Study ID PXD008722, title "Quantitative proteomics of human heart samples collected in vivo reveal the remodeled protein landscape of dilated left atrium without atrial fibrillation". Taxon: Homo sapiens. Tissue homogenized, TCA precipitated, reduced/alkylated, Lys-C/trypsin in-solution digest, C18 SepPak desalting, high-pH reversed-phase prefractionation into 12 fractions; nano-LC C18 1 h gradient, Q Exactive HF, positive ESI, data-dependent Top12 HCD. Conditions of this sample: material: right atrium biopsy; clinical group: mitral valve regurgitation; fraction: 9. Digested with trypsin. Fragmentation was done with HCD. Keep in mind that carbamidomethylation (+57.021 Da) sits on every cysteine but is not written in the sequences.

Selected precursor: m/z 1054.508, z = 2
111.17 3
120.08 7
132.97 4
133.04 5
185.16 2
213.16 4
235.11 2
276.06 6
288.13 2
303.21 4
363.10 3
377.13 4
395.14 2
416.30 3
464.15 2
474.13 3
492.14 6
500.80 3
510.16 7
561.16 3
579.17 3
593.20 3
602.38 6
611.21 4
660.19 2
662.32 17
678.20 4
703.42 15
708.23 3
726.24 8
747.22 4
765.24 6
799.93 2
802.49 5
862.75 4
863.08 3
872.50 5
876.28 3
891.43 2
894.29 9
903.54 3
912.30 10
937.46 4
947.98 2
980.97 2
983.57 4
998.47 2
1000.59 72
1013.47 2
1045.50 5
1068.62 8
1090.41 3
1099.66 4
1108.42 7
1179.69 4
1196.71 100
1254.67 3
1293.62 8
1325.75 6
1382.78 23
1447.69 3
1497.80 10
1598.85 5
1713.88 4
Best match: FSCDTDGEPVPTVTWLRK
Probability correct: 99%
Calculated mass: 2107.0044 Da
Explained intensity: 79%
Backbone bonds with an ion: 16 of 17
Organism: Homo sapiens
Labelled peaks: 1196.71 -> y10; 1000.59 -> y8; 1382.78 -> y12; 703.42 -> y5; 912.30 -> b8; 1497.80 -> y13; 894.29 -> b8-H2O; 726.24 -> b6; 1108.42 -> b10; 510.16 -> b4; 120.08 -> immonium F; 1325.75 -> y11; 602.38 -> y4; 492.14 -> internal-CDTD; 276.06 -> internal-CD; 1045.50 -> prec-H2O 2+; 1598.85 -> y14; 802.49 -> y6; 133.04 -> immonium C(cam); 303.21 -> y2; 611.21 -> b5; 377.13 -> b3-H2O; 1099.66 -> y9; 1713.88 -> y15; 937.46 -> y16 2+; 1179.69 -> y10-NH3; 983.57 -> y8-NH3; 708.23 -> b6-H2O; 363.10 -> internal-SCD; 903.54 -> y7; 416.30 -> y3; 593.20 -> b5-H2O; 1090.41 -> b10-H2O; 288.13 -> internal-TW; 799.93 -> y14 2+; 235.11 -> b2; 980.97 -> y17 2+; 464.15 -> internal-SCDT; 395.14 -> b3